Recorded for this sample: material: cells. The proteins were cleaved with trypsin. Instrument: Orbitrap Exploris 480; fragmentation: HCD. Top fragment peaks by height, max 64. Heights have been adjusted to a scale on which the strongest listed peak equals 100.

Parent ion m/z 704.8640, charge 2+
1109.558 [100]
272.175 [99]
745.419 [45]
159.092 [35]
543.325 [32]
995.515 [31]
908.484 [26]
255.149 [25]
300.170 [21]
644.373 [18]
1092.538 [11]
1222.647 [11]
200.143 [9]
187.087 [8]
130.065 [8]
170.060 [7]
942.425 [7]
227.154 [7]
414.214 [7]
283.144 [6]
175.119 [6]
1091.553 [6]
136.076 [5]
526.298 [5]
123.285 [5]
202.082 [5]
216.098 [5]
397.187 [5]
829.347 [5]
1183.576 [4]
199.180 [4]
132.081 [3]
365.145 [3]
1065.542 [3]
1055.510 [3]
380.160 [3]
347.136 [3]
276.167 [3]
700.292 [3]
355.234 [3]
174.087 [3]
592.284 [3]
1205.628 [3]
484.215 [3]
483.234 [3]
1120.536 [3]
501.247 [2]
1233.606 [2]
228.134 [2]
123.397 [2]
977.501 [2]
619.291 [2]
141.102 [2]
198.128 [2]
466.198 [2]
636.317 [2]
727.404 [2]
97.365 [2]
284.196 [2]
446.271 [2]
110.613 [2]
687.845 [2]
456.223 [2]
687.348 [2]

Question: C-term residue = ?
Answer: R = arginine.

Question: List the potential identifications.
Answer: WINSYTTPGLTR
Probability: 99%

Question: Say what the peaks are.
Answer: {"1109.558": "y10", "272.175": "a2", "745.419": "y7", "159.092": "imm W", "543.325": "y5", "995.515": "y9", "908.484": "y8", "300.170": "b2", "644.373": "y6", "1092.538": "y10-NH3", "1222.647": "y11", "414.214": "b3", "175.119": "y1", "1091.553": "y10-H2O", "136.076": "imm Y", "526.298": "y5-NH3", "202.082": "int(NS)", "397.187": "b3-NH3", "365.145": "int(NSY)", "347.136": "int(NSY-H2O)", "276.167": "y2", "174.087": "int(NS-CO)", "484.215": "b4-NH3", "483.234": "b4-H2O", "501.247": "b4", "228.134": "int(IN)", "977.501": "y9-H2O", "727.404": "y7-H2O", "446.271": "y4"}
Likely co-fragmented peptide: LLGAIIEASHDDR/2 at m/z 705.37, with b3 284.196, b4 355.234, y7 829.347, y8 942.425, y9 1055.510, y11 1183.576